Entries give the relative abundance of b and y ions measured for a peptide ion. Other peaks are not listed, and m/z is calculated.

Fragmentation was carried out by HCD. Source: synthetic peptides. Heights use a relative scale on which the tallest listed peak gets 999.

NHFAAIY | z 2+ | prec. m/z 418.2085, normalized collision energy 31
(182.081, 999) "y1"
(252.109, 839) "b2"
(295.165, 20) "y2"
(399.178, 490) "b3"
(470.215, 679) "b4"
(541.252, 819) "b5"
(654.336, 70) "b6"

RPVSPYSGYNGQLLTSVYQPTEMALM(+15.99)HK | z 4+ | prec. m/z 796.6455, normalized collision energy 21
(440.262, 55) "b4"
(504.251, 111) "b9(2+)"
(537.260, 55) "y9(2+)"
(561.272, 222) "b10(2+)"
(589.783, 166) "b11(2+)"
(653.812, 555) "b12(2+)"
(682.820, 222) "y11(2+)"
(700.378, 111) "b6"
(710.354, 721) "b13(2+)"
(732.355, 166) "y12(2+)"
(766.896, 333) "b14(2+)"
(775.871, 444) "y13(2+)"
(787.410, 222) "b7"
(817.420, 166) "b15(2+)"
(826.395, 999) "y14(2+)"
(844.431, 166) "b8"
(882.937, 943) "y15(2+)"
(939.479, 500) "y16(2+)"
(1003.508, 111) "y17(2+)"
(1007.495, 166) "b9"
(1032.019, 166) "y18(2+)"
(1073.512, 222) "y9"
(1089.040, 166) "y19(2+)"
(1306.617, 55) "b12"

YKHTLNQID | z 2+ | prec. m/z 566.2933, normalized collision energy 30
(134.045, 70) "y1"
(247.129, 350) "y2"
(292.166, 180) "b2"
(379.203, 80) "b6(2+)"
(420.714, 90) "y7(2+)"
(429.224, 160) "b3"
(443.233, 999) "b7(2+)"
(489.230, 80) "y4"
(499.775, 739) "b8(2+)"
(530.272, 80) "b4"
(643.356, 90) "b5"
(757.399, 140) "b6"
(840.421, 110) "y7"
(885.458, 519) "b7"

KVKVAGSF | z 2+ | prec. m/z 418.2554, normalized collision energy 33
(166.086, 999) "y1"
(228.171, 160) "b2"
(253.118, 280) "y2"
(310.140, 40) "y3"
(356.266, 30) "b3"
(381.177, 30) "y4"
(480.245, 50) "y5"
(526.371, 40) "b5"
(583.393, 60) "b6"
(608.340, 280) "y6"
(670.425, 160) "b7"
(707.409, 250) "y7"